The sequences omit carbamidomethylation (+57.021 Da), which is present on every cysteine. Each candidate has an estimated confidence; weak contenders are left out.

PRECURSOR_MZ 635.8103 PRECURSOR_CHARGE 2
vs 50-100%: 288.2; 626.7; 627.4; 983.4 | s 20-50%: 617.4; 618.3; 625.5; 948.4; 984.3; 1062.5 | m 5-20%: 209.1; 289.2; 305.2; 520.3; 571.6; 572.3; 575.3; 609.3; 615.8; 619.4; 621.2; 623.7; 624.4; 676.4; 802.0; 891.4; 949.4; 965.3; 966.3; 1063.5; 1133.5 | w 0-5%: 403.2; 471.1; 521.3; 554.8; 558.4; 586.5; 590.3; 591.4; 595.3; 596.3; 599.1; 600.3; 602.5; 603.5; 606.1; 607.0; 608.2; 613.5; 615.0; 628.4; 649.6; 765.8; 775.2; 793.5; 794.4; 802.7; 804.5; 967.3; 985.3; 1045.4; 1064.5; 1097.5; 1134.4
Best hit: HANGSQTTADIR
Estimated probability: 99%
PTMs: none
Elemental formula: C50H83N19O20
Calculated monoisotopic mass: 1269.6062 Da
Mass error: -0.1 ppm
Matched intensity: 60%
Bond coverage: 9 of 11
Neutral mass: 1269.606 Da
Stretches of unproven order: T8-A9, I11-R12
Ion assignments:
209.1 → b2
288.2 → y2
305.2 → b3-18
403.2 → y3
575.3 → y5
595.3 → b6
626.7 → parent-18(2+)
676.4 → y6
804.5 → y7
891.4 → y8
948.4 → y9
949.4 → y9 13C
965.3 → b10-18
966.3 → b10-17
967.3 → b10-17 13C
983.4 → b10
984.3 → b10 13C
1045.4 → y10-17
1062.5 → y10
1063.5 → y10 13C
1133.5 → y11
1134.4 → y11 13C

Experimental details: Biological source: Magallana gigas. The proteins had been digested by trypsin. Fragment m/z values are accurate only to about 0.5.